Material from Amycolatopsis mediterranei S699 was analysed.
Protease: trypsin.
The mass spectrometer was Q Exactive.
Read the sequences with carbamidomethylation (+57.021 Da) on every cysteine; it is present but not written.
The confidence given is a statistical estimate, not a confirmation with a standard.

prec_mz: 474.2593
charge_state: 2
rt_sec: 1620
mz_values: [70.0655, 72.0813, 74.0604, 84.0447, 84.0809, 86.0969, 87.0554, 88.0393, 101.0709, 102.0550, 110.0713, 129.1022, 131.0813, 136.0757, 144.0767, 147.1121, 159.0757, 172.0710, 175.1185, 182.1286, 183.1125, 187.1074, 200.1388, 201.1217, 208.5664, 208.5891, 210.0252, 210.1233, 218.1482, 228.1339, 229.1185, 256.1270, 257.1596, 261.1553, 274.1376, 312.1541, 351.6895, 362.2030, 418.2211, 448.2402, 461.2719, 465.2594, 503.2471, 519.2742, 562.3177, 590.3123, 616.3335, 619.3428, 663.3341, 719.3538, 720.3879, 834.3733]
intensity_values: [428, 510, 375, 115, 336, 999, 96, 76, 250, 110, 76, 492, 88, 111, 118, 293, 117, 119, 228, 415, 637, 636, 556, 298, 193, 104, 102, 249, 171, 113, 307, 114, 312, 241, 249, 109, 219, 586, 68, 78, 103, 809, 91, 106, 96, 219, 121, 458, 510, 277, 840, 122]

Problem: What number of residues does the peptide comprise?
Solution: Its length is 10 residues.

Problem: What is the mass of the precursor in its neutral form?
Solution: 946.504 Da, calculated as (m/z − 1.00728) × 2.

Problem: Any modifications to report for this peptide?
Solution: None to report.

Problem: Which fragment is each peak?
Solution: y(1)+ +K (147.1121), y(3)+ +GG (261.1553), y(4)+ +T (362.2030), y(5)+ +V (461.2719), y(6)+ +T (562.3177), y(7)+ +G (619.3428), y(8)+ +T (720.3879), b(2)+ +QV (228.1339), y(1)-H2O+ (129.1022), y(2)-NH3+ (187.1074), y(8)-H2O++ (351.6895), b(2)-H2O+ (210.1233), b(3)-NH3+ (312.1541), a(1)+ (101.0709), a(2)+ (200.1388), parent-H2O++ (465.2594), internal-TG-CO (131.0813), internal-TG (159.0757), internal-VT-H2O (183.1125), internal-VT (201.1217), immonium V (72.0813), immonium T (74.0604), immonium Q-NH3 (84.0447), immonium K-NH3 (84.0809)

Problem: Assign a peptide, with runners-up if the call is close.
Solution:
* QVTGTVTGGK: 0.90

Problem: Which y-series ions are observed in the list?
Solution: y1, y3, y4, y5, y6, y7 and y8.

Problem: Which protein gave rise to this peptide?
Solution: ABC transporter substrate-binding protein (RAM_36760, A0A9R0UCE6), residues 379 to 388.